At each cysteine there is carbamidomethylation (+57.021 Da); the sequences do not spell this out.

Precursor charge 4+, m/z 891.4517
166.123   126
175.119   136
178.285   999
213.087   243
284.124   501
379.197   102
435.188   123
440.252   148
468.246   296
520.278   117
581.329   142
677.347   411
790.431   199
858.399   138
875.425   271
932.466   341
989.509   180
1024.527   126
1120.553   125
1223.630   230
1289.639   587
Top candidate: TADFINNVMIPDALAIGQFNKPWSEIGTGLSDK 60%
Interpreted peaks:
- y12, 1289.639
- int. PDA, 284.124
- y7, 677.347
- y17²⁺, 932.466
- int. PDALA, 468.246
- b8, 875.425
- y8, 790.431
- int. PDALAI, 581.329
- b8-NH3, 858.399
- y19²⁺, 1024.527
- b4, 435.188

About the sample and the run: The sample was prepared from Escherichia coli. Sample conditions: run type: fraction series; strain: K12; material: affinity pull-down eluate from cell lysate; genotype: SPA-tagged nusG; treatment: anti-FLAG pull-down, bait NusG; extract: sulfo-SDA crosslinked tryptic peptides, peptide size exclusion fraction; fraction: SEC fraction 06. Peptides were produced with trypsin as the protease. Run on Orbitrap Fusion Lumos.